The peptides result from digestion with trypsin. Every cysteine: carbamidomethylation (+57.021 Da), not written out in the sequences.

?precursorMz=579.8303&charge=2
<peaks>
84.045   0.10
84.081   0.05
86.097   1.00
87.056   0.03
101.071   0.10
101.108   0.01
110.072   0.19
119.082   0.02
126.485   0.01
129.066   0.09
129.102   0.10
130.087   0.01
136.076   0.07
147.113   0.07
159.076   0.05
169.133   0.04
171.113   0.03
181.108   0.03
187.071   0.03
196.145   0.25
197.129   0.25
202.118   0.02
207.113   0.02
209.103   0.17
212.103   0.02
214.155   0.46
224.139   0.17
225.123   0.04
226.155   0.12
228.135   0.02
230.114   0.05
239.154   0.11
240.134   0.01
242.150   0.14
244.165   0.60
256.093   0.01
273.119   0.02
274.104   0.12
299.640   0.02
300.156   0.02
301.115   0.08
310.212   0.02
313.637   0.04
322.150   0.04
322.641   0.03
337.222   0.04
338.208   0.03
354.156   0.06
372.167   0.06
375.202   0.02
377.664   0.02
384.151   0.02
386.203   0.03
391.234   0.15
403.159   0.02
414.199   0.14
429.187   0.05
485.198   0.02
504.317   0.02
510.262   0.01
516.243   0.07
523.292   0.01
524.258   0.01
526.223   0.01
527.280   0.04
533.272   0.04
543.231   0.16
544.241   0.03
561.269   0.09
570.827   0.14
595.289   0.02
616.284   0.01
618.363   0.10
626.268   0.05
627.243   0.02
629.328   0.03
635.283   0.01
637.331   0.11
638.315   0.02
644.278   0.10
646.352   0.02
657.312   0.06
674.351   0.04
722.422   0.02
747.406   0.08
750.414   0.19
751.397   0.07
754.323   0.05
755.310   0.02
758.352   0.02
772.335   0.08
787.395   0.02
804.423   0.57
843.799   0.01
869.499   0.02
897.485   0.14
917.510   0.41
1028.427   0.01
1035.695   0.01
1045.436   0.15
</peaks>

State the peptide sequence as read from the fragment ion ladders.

The precursor has m/z 579.8303 and charge 2+, which gives a neutral mass of 1157.646 Da.

Start at 19.018 (water plus a proton) and follow the y series from the C-terminus:
y1 147.113: +128.095 = K
y2 244.165: +97.052 = P
y3 391.234: +147.069 = F
y4 504.317: +113.083 = L/I
y5 618.363: +114.046 = N
y6 747.406: +129.043 = E
y7 804.423: +57.017 = G
y8 917.510: +113.087 = L/I
Remaining mass between the last y ion and MH+: 241.14 = a gap that may be L/I + Q (this step gives no order)

Together the steps give [241.14 Da]LGENLFPK, with each open stretch written as its mass. Any L could be I.

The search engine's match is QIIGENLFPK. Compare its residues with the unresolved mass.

- QI: calculated 241.143, observed 241.14
Whole peptide: calculated 1157.644 Da, measured 1157.646.

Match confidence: 99%
Peaks accounted for: {"84.05": "imm. E-H2O", "84.08": "imm. K-NH3", "86.10": "imm. L/I", "87.06": "imm. N", "101.07": "a1", "101.11": "imm. K", "129.10": "y1-H2O", "130.09": "y1-NH3", "147.11": "y1", "159.08": "internal GE-CO", "171.11": "internal IG", "187.07": "internal GE", "214.16": "a2", "224.14": "b2-H2O", "225.12": "b2-NH3", "226.16": "y2-H2O", "228.14": "internal NL", "242.15": "b2", "244.17": "y2", "300.16": "internal IGE", "301.12": "internal GEN", "337.22": "b3-H2O", "338.21": "b3-NH3", "375.20": "internal NLF", "391.23": "y3", "414.20": "internal IGEN", "504.32": "y4", "523.29": "b5-H2O", "570.83": "precursor-H2O++", "618.36": "y5", "637.33": "b6-H2O", "638.32": "b6-NH3", "747.41": "y6", "750.41": "b7-H2O", "751.40": "b7-NH3", "787.40": "y7-NH3", "804.42": "y7", "897.49": "b8-H2O", "917.51": "y8"}